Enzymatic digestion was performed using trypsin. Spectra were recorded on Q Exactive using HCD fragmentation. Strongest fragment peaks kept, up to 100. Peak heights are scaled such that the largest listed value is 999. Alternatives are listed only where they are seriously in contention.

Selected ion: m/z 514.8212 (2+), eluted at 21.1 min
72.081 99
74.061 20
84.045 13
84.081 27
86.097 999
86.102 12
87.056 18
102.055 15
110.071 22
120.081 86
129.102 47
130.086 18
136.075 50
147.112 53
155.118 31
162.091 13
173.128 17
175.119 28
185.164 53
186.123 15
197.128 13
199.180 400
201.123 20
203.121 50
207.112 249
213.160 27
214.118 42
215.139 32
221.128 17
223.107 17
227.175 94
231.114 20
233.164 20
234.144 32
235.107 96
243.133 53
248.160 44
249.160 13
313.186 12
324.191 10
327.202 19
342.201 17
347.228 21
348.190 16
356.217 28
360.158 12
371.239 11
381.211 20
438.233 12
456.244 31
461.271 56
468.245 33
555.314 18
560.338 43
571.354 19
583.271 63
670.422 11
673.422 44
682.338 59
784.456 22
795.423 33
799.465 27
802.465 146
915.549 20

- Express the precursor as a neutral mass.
  1027.628 Da [(m/z − 1.00728) × 2].

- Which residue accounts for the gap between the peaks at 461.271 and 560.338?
  The step is 99.067; valine (V) has residue mass 99.068 and matches it.

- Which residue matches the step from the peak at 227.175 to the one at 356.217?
  Spacing 129.042 -> glutamate (E), residue mass 129.043.

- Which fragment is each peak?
  86.10 -> immonium L/I, 199.18 -> a2, 802.47 -> y7, 72.08 -> immonium V, 227.18 -> b2, 461.27 -> y4, 147.11 -> y1, 185.16 -> internal-LV-CO, 243.13 -> internal-IE, 129.10 -> y1-H2O, 248.16 -> y2, 673.42 -> y6, 560.34 -> y5, 214.12 -> internal-VN, 215.14 -> internal-IE-CO, 456.24 -> internal-ELVN, 356.22 -> b3, 84.08 -> immonium K-NH3, 213.16 -> internal-LV, 784.46 -> y7-H2O, 347.23 -> y3, 74.06 -> immonium T, 915.55 -> y8, 201.12 -> internal-VT, 327.20 -> internal-LVN, 130.09 -> y1-NH3, 87.06 -> immonium N, 342.20 -> internal-ELV, 173.13 -> internal-VT-CO, 186.12 -> internal-VN-CO, 102.06 -> immonium E, 84.05 -> immonium E-H2O, 313.19 -> internal-VNV, 324.19 -> internal-ELV-H2O

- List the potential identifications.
  IIELVNVTK
Certainty: 99%